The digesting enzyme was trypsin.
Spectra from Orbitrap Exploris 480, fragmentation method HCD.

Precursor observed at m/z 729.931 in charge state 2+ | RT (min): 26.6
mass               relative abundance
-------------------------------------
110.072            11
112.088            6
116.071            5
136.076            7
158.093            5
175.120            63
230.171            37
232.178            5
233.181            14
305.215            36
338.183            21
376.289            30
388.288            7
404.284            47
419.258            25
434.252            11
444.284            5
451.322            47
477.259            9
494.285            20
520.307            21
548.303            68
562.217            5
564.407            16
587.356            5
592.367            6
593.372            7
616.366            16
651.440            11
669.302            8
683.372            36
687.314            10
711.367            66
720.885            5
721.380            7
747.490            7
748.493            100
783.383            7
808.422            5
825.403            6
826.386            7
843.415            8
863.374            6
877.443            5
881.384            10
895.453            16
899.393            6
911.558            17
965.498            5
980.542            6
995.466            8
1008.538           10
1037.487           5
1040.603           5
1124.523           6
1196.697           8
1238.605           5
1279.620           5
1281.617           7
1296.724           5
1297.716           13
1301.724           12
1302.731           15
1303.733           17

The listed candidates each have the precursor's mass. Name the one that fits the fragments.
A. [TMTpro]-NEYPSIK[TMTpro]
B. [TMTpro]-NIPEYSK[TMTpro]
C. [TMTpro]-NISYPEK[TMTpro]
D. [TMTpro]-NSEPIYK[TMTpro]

Answer A: [TMTpro]-NEYPSIK[TMTpro].

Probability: 99%
Labelled peaks:
imm(Y): 136.076
cleaved tag: 305.215
b1: 419.258
y1: 451.322
a2: 520.307
b2: 548.303
y2: 564.407
y3: 651.440
a3: 683.372
b3: 711.367
y4: 748.493
b4: 808.422
b5-H2O: 877.443
b5: 895.453
y5: 911.558
a6: 980.542
b6: 1008.538
y6: 1040.603